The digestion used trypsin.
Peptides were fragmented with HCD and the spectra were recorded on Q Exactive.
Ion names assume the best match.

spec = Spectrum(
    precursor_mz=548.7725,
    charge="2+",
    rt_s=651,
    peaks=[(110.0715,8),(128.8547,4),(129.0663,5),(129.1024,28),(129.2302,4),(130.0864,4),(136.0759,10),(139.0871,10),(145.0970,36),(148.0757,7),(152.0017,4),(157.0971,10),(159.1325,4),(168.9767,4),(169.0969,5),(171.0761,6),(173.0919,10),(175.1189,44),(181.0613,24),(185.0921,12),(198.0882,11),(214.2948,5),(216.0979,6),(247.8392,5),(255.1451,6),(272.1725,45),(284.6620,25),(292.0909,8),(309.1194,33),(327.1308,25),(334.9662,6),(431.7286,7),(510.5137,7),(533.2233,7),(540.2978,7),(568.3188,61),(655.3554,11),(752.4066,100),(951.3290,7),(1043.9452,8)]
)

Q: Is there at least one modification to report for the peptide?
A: No, nothing to report.

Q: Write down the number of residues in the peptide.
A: 10 residues.

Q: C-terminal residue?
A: That is arginine (R).

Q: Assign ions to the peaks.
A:
* 157.0971 = int(PS-CO)
* 169.0969 = int(PA)
* 175.1189 = y1
* 185.0921 = int(PS)
* 198.0882 = int(SQ-H2O)
* 216.0979 = int(SQ)
* 255.1451 = y2-NH3
* 272.1725 = y2
* 284.6620 = y5 2+
* 327.1308 = b3-H2O
* 431.7286 = y8-H2O 2+
* 568.3188 = y5
* 655.3554 = y6
* 752.4066 = y7

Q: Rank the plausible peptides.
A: ESQPSPAQPR, confident, 99%

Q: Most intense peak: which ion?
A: m/z: 752.4066 | Ion: y7 | Description: the last 7 residues (PSPAQPR), charge 1+

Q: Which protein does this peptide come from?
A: F-box only protein 31 (FBXO31, Q5XUX0), residues 399 to 408.

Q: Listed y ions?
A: y1, y2, y5, y6 and y7.